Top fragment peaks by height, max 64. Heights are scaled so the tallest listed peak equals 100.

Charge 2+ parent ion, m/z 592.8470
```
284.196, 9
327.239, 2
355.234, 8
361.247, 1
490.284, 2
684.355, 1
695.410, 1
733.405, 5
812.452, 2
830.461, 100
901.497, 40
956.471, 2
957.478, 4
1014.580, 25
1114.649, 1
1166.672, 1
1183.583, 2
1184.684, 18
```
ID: AVIAPSGVEK(hib)K
Match probability: 90%
Modifications: hydroxyisobutyrylation on K10
Molecular formula: C53H93N13O17
Error: -1.5 ppm
Matched intensity: 96%
From protein: NADH dehydrogenase [ubiquinone] 1 beta subcomplex subunit 11, mitochondrial (Ndufb11, O09111)
Observed mass: 1183.679 Da
Ions assigned:
```
284.196, 9 b3+
327.239, 2 a4+
355.234, 8 b4+
361.247, 1 y2+
490.284, 2 y3+
684.355, 1 PSGVEK(hib) internal
695.410, 1 b8+
733.405, 5 y6+
812.452, 2 y7-H2O+
830.461, 100 y7+
901.497, 40 y8+
956.471, 2 n/a
957.478, 4 n/a
1014.580, 25 y9+
1114.649, 1 n/a
1166.672, 1 n/a
1183.583, 2 n/a
1184.684, 18 precursor+
```

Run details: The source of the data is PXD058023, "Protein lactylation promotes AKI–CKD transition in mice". organism=Mus musculus. The proteins were cleaved with trypsin. Source instrument: timsTOF Pro. Processing: isotope clusters collapsed and converted to charge 1; other peaks left as measured.